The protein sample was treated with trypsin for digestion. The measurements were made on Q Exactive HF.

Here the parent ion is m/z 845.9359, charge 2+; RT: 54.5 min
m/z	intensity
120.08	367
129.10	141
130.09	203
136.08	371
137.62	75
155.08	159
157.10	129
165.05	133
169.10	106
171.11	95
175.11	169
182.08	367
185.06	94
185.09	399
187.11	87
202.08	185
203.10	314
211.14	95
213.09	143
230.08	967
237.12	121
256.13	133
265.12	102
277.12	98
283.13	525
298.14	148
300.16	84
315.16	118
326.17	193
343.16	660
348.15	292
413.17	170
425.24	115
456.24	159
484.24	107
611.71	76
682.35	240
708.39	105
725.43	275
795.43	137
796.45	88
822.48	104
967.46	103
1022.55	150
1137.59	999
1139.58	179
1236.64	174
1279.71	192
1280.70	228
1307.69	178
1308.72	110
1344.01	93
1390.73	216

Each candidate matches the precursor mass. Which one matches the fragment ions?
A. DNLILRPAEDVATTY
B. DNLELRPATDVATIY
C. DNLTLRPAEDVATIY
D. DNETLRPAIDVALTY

A

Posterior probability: 0.99
Fragment ions: Imm-Y (136.08); internal PA (169.10); internal VA (171.11); internal TT-CO (175.11); y1+ (182.08); internal TT-H2O (185.09); a2+ (202.08); internal TT (203.10); b2+ (230.08); y2-H2O+ (265.12); y2+ (283.13); internal PAE (298.14); a3+ (315.16); b3+ (343.16); internal PAED (413.17); b4+ (456.24); b6-NH3+ (708.39); b6+ (725.43); b7+ (822.48); b9+ (1022.55); b10+ (1137.59); b11+ (1236.64); b12+ (1307.69); b13-H2O+ (1390.73)